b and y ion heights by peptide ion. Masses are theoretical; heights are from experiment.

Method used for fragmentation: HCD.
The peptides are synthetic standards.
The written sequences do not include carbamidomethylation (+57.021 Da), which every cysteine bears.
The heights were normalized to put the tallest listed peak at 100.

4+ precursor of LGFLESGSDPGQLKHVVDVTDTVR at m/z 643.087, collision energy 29
171.11 16 b2, 175.12 10 y1, 274.19 2 y2,
296.16 2 y5 2+, 318.18 60 b3, 345.69 2 y6 2+,
375.24 13 y3, 431.27 8 b4, 452.74 1 y8 2+,
490.26 11 y4, 522.96 2 y14 3+, 555.31 100 y15 3+,
560.31 9 b5, 570.80 8 y10 2+, 591.31 24 y5,
593.65 5 y16 3+, 622.66 4 y17 3+, 627.32 4 b18 3+,
634.85 9 y11 2+, 641.67 19 y18 3+, 647.34 4 b6,
670.68 61 y19 3+, 690.38 15 y6, 691.39 15 y12 2+,
713.69 42 y20 3+, 751.39 31 y21 3+, 755.42 4 y13 2+,
783.93 11 y14 2+, 800.41 10 y22 3+, 805.41 34 y7,
819.42 23 y23 3+, 832.46 79 y15 2+, 889.97 5 y16 2+,
904.47 21 y8, 906.42 11 b9, 933.49 4 y17 2+,
940.48 3 b18 2+, 962.00 10 y18 2+, 1003.54 4 y9,
1005.52 26 y19 2+, 1070.04 7 y20 2+, 1140.60 5 y10

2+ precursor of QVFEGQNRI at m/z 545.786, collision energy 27
132.10 3 y1, 228.13 21 b2, 288.20 3 y2,
358.69 2 y6 2+, 375.20 5 b3, 402.25 10 y3,
432.22 18 y7 2+, 480.24 12 b8 2+, 504.25 2 b4,
530.30 7 y4, 587.33 68 y5, 716.37 43 y6,
863.44 100 y7, 962.51 7 y8

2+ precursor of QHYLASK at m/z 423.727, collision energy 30
147.11 100 y1, 234.14 74 y2, 266.12 13 b2,
305.18 71 y3, 359.70 33 y6 2+, 418.27 39 y4,
429.19 9 b3, 581.33 82 y5, 700.34 8 b6,
718.39 13 y6

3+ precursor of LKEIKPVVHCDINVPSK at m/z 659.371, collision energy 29
147.11 22 y1, 234.14 12 y2, 242.19 39 b2,
331.20 89 y3, 371.23 30 b3, 484.31 8 b4,
522.83 14 b9 2+, 535.26 26 y9 2+, 544.31 8 y5,
584.79 9 y10 2+, 657.39 7 y6, 682.85 68 y12 2+,
716.90 8 b12 2+, 746.90 36 y13 2+, 772.42 8 y7,
773.92 30 b13 2+, 803.44 31 y14 2+, 823.46 35 b14 2+,
867.96 100 y15 2+, 907.60 12 b8, 932.01 5 y16 2+,
932.45 32 y8, 1069.51 19 y9, 1364.70 17 y12

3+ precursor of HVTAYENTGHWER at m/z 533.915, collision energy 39
175.12 100 y1, 237.13 74 b2, 304.16 21 y2,
314.15 13 y4 2+, 338.18 16 b3, 409.22 27 b4,
490.24 50 y3, 627.30 25 y4, 684.32 50 y5,
785.37 24 y6, 899.41 27 y7, 1028.45 21 y8,
1191.52 13 y9

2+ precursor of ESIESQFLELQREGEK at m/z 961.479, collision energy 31
147.11 11 y1, 217.08 17 b2, 330.17 12 b3,
333.18 14 y3, 459.21 12 b4, 618.32 34 y5,
674.30 12 b6, 732.38 56 y12 2+, 746.38 47 y6,
796.90 14 y13 2+, 853.44 32 y14 2+, 859.46 49 y7,
988.51 100 y8, 1101.59 53 y9, 1248.66 62 y10,
1376.72 31 y11, 1463.75 19 y12, 1592.79 11 y13

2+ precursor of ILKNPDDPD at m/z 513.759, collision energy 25
134.04 1 y1, 227.18 28 b2, 231.10 85 y2,
341.20 1 b6 2+, 346.12 9 y3, 355.27 4 b3,
398.71 4 b7 2+, 447.24 4 b8 2+, 457.22 3 y8 2+,
461.15 1 y4, 469.31 15 b4, 558.20 12 y5,
566.37 1 b5, 672.25 12 y6, 681.39 9 b6,
796.42 55 b7, 800.34 100 y7, 913.43 38 y8

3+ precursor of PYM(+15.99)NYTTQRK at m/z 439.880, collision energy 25
147.11 3 y1, 216.14 1 y3 2+, 261.12 11 b2,
266.66 11 y4 2+, 303.21 3 y2, 317.19 10 y5 2+,
398.72 7 y6 2+, 408.16 9 b3, 431.27 20 y3,
455.74 9 y7 2+, 522.20 38 b4, 529.26 46 y8 2+,
532.32 73 y4, 586.26 3 b9 2+, 610.79 100 y9 2+,
633.37 39 y5, 685.27 12 b5, 786.31 1 b6,
796.43 4 y6, 910.47 5 y7

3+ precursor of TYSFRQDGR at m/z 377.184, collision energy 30
175.12 11 y1, 232.14 39 y2, 265.12 2 b2,
316.17 2 y5 2+, 347.17 4 y3, 389.70 6 y6 2+,
433.22 100 y7 2+, 475.23 9 y4, 514.75 32 y8 2+

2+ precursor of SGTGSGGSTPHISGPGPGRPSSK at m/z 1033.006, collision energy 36
418.23 18 y4, 504.20 12 b7, 687.37 26 y14 2+,
728.40 12 y7, 737.89 9 y15 2+, 882.48 28 y9,
926.40 27 b11, 939.50 40 y10, 959.95 9 b22 2+,
1026.53 100 y11, 1039.48 14 b12, 1139.62 39 y12,
1276.68 15 y13, 1373.73 72 y14, 1918.90 8 b22

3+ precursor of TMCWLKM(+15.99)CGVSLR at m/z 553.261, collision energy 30
175.12 14 y1, 233.10 16 b2, 288.20 2 y2,
375.24 20 y3, 393.13 7 b3, 419.70 2 y7 2+,
474.30 6 y4, 483.75 24 y8 2+, 531.32 15 y5,
540.29 27 y9 2+, 633.33 36 y10 2+, 691.36 19 y6,
713.34 100 y11 2+, 778.86 8 y12 2+, 838.39 18 y7,
966.49 13 y8, 1079.57 8 y9

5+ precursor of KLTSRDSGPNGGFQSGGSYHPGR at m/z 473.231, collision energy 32
165.10 5 y3 2+, 175.12 30 y1, 232.14 7 y2,
233.63 11 y4 2+, 242.19 3 b2, 315.16 4 y5 2+,
329.19 100 y3, 352.85 3 b10 3+, 358.68 5 y6 2+,
371.86 6 b11 3+, 387.19 15 y7 2+, 415.70 27 y8 2+,
423.23 18 b8 2+, 459.21 42 y9 2+, 466.25 27 y4,
471.75 11 b9 2+, 523.24 2 y10 2+, 528.78 10 b10 2+,
557.29 13 b11 2+, 585.80 40 b12 2+, 596.78 2 y11 2+,
629.32 10 y5, 659.33 9 b13 2+, 716.35 4 y6,
773.37 4 y7, 830.39 4 y8, 845.45 4 b8,
917.42 3 y9, 1170.59 2 b12

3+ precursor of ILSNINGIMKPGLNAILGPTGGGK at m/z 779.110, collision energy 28
147.11 2 y1, 204.13 2 y2, 227.18 38 b2,
261.16 3 y3, 314.21 8 b3, 318.18 4 y4,
428.25 23 b4, 516.28 12 y6, 541.33 17 b5,
573.30 39 y7, 626.36 18 y14 2+, 655.38 4 b6,
686.38 38 y8, 690.40 16 y15 2+, 712.40 8 b7,
733.41 1 b14 2+, 755.92 29 y16 2+, 768.93 6 b15 2+,
799.47 10 y9, 812.47 9 y17 2+, 825.47 7 b16 2+,
825.48 7 b8, 840.98 39 y18 2+, 870.50 7 y10,
882.02 2 b17 2+, 898.00 100 y19 2+, 954.54 21 y20 2+,
956.52 2 b9, 984.55 5 y11, 1011.56 15 y21 2+,
1055.08 67 y22 2+, 1111.62 9 y23 2+, 1251.71 26 y14,
1379.80 3 y15, 1510.84 2 y16, 1536.86 2 b15